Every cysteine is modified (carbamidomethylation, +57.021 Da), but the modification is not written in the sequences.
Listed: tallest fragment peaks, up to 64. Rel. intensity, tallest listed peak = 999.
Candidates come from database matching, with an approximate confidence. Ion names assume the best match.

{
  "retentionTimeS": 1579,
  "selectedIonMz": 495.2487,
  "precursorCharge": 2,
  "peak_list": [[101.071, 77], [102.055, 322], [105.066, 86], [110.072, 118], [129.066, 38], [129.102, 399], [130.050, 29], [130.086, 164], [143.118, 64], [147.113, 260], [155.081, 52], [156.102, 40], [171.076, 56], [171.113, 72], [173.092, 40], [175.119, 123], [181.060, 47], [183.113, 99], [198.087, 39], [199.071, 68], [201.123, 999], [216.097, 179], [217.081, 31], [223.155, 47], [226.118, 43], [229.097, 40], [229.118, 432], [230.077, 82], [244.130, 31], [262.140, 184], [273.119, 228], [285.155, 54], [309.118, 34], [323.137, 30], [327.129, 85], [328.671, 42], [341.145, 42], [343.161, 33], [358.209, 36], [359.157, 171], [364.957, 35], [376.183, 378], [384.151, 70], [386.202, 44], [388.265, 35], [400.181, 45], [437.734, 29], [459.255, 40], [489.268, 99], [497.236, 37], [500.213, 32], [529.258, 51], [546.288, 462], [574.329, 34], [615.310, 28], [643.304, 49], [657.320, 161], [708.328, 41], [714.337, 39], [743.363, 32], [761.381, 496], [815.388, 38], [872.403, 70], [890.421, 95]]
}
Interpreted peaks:
y1: 147.113
y2: 262.140
y3: 376.183
y4: 489.268
y5: 546.288
y7: 761.381
y8: 890.421
b2: 229.118
y1-H2O: 129.102
y1-NH3: 130.086
y2-H2O: 244.130
y3-NH3: 359.157
y5-NH3: 529.258
y6-NH3: 657.320
y6-H2O++: 328.671
y7-H2O: 743.363
y8-H2O: 872.403
a2: 201.123
int GL-CO: 143.118
int GL: 171.113
int SQ-H2O: 198.087
int ES-H2O: 199.071
int SQ: 216.097
int ES: 217.081
int ND: 230.077
int SQG: 273.119
int GLN: 285.155
int LND: 343.161
int SQGL: 386.202
int GLND: 400.181
imm Q: 101.071
imm E: 102.055
Possible peptides:
- VESQGLNDK | 99%
Formula: C40H68N12O17
Backbone bonds with an ion: 7 of 8
Precursor neutral mass: 988.483 Da

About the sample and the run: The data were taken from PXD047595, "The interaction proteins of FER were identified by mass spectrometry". Sample organism: Arabidopsis thaliana. Proteins were cut into peptides with trypsin. Acquisition details: instrument Q Exactive Plus, fragmentation HCD.